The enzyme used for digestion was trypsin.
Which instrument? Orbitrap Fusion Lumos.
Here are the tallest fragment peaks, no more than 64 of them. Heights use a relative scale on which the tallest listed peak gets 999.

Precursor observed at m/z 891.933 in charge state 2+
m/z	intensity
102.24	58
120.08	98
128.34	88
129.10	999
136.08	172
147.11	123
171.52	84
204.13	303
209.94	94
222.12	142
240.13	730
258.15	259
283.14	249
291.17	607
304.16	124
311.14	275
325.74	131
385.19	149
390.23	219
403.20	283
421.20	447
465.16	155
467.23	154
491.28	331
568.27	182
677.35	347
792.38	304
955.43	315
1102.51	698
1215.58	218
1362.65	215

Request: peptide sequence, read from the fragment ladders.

The precursor sits at m/z 891.933 with charge 2+, so the neutral mass is 1781.851 Da.

The y series goes from the C-terminus, and its starting value is water plus a proton (19.018):
y1 147.11: +128.09 = K
y2 204.13: +57.02 = G
y3 291.17: +87.04 = S
y4 390.23: +99.06 = V
y5 491.28: +101.05 = T
y(n) 677.35: +186.07 = possibly W, or A + D, or E + G
y(n) 792.38: +115.03 = D
y(n) 955.43: +163.05 = Y
y(n) 1102.51: +147.08 = F
y(n) 1215.58: +113.07 = L/I
y(n) 1362.65: +147.07 = F
Delta (MH+ - last y): 420.21 = unidentified residues

Beginning at a proton (1.007), read the b ions from the N-terminus:
b2 258.15: +257.14 = possibly E + K, or R + T
b3 421.20: +163.05 = Y
b4 568.27: +147.07 = F

Sequence with mass gaps: {257.14}YFLFYD{186.07}TVSGK. Leu and Ile weigh the same, so both are written L.

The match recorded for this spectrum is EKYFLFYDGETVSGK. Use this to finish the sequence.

EK accounts for the 257.14 gap (calc. 257.138).
GE accounts for the 186.07 gap (calc. 186.064).
Its calculated mass is 1781.851 Da, and the precursor gives 1781.851.

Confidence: 99%
Peak assignments: 147.11 is y1+ | 204.13 is y2+ | 291.17 is y3+ | 390.23 is y4+ | 491.28 is y5+ | 677.35 is y7+ | 792.38 is y8+ | 955.43 is y9+ | 1102.51 is y10+ | 1215.58 is y11+ | 1362.65 is y12+ | 258.15 is b2+ | 421.20 is b3+ | 568.27 is b4+ | 129.10 is y1-H2O+ | 240.13 is b2-H2O+ | 403.20 is b3-H2O+ | 283.14 is internal-YF-CO | 311.14 is internal-YF | 465.16 is internal-YDGE | 120.08 is imm. F | 136.08 is imm. Y